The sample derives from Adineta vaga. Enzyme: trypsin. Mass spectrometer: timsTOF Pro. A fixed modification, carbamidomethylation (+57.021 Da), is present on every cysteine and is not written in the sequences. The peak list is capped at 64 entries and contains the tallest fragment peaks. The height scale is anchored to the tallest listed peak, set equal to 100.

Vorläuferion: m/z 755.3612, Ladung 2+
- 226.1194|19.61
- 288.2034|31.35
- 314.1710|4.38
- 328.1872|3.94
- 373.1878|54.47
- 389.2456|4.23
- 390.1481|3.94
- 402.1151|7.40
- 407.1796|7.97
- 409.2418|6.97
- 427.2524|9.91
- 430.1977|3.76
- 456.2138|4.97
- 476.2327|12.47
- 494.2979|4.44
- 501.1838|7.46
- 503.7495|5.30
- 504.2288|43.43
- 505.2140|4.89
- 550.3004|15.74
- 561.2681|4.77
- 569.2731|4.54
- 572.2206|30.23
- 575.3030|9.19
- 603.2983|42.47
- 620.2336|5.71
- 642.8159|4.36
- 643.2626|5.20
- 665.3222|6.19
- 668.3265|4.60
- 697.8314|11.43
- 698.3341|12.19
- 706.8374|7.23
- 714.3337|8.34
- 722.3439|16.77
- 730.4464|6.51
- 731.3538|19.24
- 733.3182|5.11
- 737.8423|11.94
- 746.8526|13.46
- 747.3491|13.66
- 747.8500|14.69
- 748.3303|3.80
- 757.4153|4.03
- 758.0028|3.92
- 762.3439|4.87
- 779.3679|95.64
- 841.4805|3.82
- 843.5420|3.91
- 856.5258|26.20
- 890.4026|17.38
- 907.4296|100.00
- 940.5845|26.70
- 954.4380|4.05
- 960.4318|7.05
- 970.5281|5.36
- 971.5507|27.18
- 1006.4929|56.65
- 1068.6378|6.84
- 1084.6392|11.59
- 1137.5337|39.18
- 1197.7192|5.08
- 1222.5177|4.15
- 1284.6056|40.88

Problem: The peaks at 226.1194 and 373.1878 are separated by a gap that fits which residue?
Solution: The gap amounts to 147.0684; the matching residue is phenylalanine (F) at residue mass 147.0684.

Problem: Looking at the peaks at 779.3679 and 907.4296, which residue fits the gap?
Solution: Peak-to-peak difference 128.0617; matches glutamine (Q), residue mass 128.0586.

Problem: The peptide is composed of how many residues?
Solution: A total of 13 residues.

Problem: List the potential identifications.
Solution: PQFMVQGGDFDLR
Estimated probability: 99%

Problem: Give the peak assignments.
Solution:
- 226.1194: b2+
- 288.2034: y2+
- 373.1878: b3+
- 476.2327: a4+
- 503.7495: y9++
- 504.2288: b4+
- 550.3004: y4+
- 569.2731: y10++
- 575.3030: a5+
- 603.2983: b5+
- 642.8159: y11++
- 665.3222: y5+
- 697.8314: y12-H2O++
- 698.3341: y12-H2O++ isotope
- 706.8374: y12++
- 714.3337: b6-NH3+
- 722.3439: y6+
- 731.3538: b6+
- 746.8526: prec-NH3++
- 747.3491: prec-NH3++ isotope
- 747.8500: prec-NH3++ 2nd isotope
- 762.3439: y7-NH3+
- 779.3679: y7+
- 890.4026: y8-NH3+
- 907.4296: y8+
- 960.4318: b9+
- 1006.4929: y9+
- 1137.5337: y10+
- 1222.5177: b11+
- 1284.6056: y11+